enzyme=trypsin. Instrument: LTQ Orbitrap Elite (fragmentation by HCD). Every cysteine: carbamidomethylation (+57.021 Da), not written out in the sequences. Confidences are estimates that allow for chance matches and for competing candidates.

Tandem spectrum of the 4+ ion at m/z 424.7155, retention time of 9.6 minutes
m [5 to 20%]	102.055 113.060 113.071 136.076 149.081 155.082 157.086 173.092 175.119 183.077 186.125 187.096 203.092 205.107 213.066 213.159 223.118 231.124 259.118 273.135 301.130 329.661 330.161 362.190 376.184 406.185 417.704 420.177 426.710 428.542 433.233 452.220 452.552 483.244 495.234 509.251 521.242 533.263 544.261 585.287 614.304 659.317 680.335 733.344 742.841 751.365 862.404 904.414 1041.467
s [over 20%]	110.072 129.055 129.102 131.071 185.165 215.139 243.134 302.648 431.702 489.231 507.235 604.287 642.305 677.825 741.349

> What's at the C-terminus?
Arginine (R)

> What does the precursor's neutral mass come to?
It is 1694.833 Da, since (m/z − 1.00728) × 4 gives that value.

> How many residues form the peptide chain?
It contains 15 residues.

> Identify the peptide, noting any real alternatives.
VLEAGGKHYHPTCAR
ID confidence: 99%

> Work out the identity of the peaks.
102.055 imm(E), 110.072 imm(H), 136.076 imm(Y), 175.119 y1, 185.165 a2, 186.125 GK internal, 213.159 b2, 215.139 LE-CO internal, 243.134 LE internal, 273.135 HY-CO internal, 301.130 HY internal, 302.648 y5++, 406.185 y3, 428.542 y11+++, 452.220 y12+++, 452.552 y12+++ 13C, 489.231 y4-H2O, 495.234 y13+++, 507.235 y4, 521.242 y8++, 585.287 y9++, 604.287 y5, 642.305 y11++, 677.825 y12++, 733.344 y13-H2O++, 741.349 y6, 904.414 y7, 1041.467 y8

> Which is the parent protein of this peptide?
Actin-binding LIM protein 3 (ABLIM3, O94929), residues 221 to 235.

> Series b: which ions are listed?
b2.